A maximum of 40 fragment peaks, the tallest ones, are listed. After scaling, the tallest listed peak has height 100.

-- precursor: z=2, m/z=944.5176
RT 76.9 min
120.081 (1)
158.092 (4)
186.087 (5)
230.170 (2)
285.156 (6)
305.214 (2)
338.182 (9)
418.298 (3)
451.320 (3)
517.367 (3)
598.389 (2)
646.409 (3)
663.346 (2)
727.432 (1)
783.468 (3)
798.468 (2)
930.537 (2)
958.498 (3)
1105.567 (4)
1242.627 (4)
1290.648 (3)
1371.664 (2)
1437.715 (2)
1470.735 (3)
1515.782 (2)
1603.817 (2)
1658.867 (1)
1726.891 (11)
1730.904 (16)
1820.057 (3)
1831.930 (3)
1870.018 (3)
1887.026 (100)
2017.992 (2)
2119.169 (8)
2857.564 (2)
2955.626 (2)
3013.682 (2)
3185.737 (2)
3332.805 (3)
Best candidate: [TMTpro]-LVEHFC[Carbamidomethyl]AEFK[TMTpro], probability 0.99
Modifications: a TMTpro tag on the N-terminus, carbamidomethylation on C6 and a TMTpro tag on K10
Chemical formula: C75[13C]14H136N16[15N]4O22S
Explained intensity: 19%
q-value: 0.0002
From protein: Heat shock protein 105 kDa (Hsph1, Q66HA8)
Protein positions: 240-249
Organism: Rattus norvegicus
Neutral mass: 1887.021 Da
Fragment ions:
mz,ion
451.320,y1
598.389,y2
727.432,y3
798.468,y4
958.498,y5
1105.567,y6
1242.627,y7
1371.664,y8
1470.735,y9
418.298,b1
517.367,b2
646.409,b3
783.468,b4
930.537,b5
1290.648,b8
1437.715,b9
120.081,immonium F
305.214,intact tag

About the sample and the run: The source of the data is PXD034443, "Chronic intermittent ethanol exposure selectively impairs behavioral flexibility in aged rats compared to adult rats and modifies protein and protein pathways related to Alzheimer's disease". Sample: Rattus norvegicus. Enzyme: trypsin. The instrument in this experiment was Q Exactive HF.